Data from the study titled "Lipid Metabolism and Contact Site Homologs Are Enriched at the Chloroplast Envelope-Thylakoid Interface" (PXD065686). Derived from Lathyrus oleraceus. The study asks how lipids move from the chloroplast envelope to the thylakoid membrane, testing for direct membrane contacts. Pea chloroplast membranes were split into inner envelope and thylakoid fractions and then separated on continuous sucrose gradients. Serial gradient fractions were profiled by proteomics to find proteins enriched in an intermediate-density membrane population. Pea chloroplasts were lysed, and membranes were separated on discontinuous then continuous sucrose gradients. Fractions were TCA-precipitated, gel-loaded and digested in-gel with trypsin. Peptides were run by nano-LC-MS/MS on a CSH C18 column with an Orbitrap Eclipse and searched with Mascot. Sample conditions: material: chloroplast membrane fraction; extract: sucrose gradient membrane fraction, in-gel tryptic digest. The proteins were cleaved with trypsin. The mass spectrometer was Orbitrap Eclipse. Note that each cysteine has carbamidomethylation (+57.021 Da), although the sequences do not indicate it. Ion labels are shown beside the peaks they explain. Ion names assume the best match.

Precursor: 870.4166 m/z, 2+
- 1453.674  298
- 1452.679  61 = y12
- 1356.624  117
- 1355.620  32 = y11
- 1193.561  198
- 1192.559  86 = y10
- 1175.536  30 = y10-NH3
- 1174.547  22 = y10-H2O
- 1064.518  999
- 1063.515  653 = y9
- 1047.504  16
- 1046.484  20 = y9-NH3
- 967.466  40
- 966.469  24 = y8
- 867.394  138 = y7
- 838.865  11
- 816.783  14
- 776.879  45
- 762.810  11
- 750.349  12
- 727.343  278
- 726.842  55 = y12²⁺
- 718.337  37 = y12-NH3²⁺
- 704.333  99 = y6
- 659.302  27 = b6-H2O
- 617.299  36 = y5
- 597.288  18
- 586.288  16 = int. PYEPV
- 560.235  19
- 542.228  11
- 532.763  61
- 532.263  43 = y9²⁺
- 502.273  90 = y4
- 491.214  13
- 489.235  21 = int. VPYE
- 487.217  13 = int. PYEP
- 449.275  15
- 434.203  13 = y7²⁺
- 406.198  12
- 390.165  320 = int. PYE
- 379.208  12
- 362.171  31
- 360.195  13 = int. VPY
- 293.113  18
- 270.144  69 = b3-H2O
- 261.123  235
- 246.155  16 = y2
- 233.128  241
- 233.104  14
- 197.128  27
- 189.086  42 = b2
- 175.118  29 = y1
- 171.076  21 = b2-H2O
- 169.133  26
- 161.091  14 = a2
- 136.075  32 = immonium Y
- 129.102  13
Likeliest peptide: TSVPYEPVYSDQQAR
Confidence: secure
Monoisotopic mass: 1738.8162 Da; Precursor error: +1.4 ppm; Intensity explained: 42%; Bond coverage: 12 of 14; Taxon: Pisum sativum; Residues whose order the peaks leave open: T1-S2